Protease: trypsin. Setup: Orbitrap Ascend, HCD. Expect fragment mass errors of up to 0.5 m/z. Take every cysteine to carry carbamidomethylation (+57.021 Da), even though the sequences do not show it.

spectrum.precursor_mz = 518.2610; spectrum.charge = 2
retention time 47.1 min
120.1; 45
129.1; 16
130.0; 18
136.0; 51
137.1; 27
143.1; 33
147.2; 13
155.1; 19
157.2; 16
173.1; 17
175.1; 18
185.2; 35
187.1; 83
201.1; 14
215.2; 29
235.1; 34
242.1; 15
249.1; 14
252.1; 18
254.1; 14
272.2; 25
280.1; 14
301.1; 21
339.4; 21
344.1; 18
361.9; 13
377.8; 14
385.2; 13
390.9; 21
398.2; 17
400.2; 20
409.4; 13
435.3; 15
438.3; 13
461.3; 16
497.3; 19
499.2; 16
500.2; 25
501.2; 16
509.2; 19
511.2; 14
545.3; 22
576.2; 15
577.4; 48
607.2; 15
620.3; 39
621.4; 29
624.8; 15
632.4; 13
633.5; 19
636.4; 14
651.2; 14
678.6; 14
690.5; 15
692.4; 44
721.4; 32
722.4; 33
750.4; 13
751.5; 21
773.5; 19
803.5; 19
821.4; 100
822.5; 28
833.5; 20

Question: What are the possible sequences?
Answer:
* TLEFCLSR(+10) - 0.99

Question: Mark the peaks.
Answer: {"821.4": "y6", "187.1": "a2", "120.1": "imm(F)", "692.4": "y5", "185.2": "y1", "215.2": "b2", "822.5": "y6 M+1", "272.2": "y2", "545.3": "y4", "833.5": "b7-H2O", "509.2": "parent-H2O 2+", "344.1": "b3", "651.2": "b5", "385.2": "y3"}